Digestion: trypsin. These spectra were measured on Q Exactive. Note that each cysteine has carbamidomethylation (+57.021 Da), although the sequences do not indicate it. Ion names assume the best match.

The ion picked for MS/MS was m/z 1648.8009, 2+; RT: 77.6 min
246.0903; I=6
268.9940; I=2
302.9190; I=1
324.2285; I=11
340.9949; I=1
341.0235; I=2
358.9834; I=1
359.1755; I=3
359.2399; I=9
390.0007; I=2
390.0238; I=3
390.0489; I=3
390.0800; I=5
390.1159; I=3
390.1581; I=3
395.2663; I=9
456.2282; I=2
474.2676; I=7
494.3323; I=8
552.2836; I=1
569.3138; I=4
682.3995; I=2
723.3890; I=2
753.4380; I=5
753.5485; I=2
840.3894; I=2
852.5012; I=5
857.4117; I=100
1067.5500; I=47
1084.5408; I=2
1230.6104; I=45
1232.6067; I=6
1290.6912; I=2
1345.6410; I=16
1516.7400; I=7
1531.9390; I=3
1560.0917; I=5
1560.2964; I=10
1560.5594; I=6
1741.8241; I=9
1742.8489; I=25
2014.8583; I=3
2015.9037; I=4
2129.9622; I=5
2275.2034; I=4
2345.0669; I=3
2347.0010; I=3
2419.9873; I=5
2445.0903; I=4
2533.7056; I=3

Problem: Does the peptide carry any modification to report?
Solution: No, nothing to report.

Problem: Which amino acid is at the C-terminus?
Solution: That is arginine (R).

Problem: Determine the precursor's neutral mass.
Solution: That works out to 3295.587 Da: (m/z − 1.00728) × 2.

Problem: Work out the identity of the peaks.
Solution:
- 359.2399: y3 +AIR
- 474.2676: y4 +D
- 857.4117: y8
- 1067.5500: y10 +PI
- 1230.6104: y11 +Y
- 1345.6410: y12 +D
- 1741.8241: y16
- 2015.9037: y18 +CN
- 2129.9622: y19 +N
- 2445.0903: y22 +VDT
- 246.0903: b2 +MN
- 359.1755: b3 +I
- 456.2282: b4 +P
- 569.3138: b5 +I
- 682.3995: b6 +I
- 753.4380: b7 +A
- 852.5012: b8 +V
- 840.3894: y8-NH3
- 552.2836: b5-NH3
- 324.2285: internal IPI
- 395.2663: internal PIIA
- 494.3323: internal PIIAV

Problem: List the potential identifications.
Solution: MNIPIIAVVDTNCNPEGIDYPIPGNDDAIR
Certainty: confident, 99%
Runners-up: none close